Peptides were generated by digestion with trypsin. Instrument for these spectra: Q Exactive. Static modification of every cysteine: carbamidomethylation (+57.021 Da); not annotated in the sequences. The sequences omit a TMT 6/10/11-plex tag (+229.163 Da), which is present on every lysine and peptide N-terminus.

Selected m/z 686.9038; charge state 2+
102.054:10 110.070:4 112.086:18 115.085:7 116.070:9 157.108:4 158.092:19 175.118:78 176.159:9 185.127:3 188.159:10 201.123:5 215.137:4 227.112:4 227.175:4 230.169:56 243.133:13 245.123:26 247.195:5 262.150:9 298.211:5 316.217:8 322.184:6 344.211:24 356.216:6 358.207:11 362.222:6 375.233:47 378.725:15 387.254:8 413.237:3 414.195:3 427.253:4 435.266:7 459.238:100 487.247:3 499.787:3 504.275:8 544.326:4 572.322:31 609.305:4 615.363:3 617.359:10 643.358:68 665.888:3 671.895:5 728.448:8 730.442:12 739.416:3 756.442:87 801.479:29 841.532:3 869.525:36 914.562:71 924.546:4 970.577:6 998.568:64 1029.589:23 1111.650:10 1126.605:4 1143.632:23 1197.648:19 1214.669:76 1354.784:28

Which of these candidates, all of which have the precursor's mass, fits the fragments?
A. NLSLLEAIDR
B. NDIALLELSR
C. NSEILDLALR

Chosen: B (NDIALLELSR).

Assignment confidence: very strong
Peak annotations:
mz,ion
175.12,y1
262.15,y2
375.23,y3
504.28,y4
617.36,y5
730.44,y6
801.48,y7
914.56,y8
1029.59,y9
344.21,b1
459.24,b2
572.32,b3
643.36,b4
756.44,b5
869.53,b6
998.57,b7
1111.65,b8
157.11,y1-18
158.09,y1-17
245.12,y2-17
358.21,y3-17
487.25,y4-17
739.42,b5-17
316.22,a1
544.33,a3
615.36,a4
728.45,a5
841.53,a6
970.58,a7
185.13,IA internal
201.12,LS internal
215.14,LE-28 internal
227.18,LL internal
243.13,LE internal
298.21,IAL internal
356.22,LLE internal
413.24,DIAL internal
427.25,ALLE internal
102.05,immonium E
112.09,immonium R-17
230.17,cleaved tag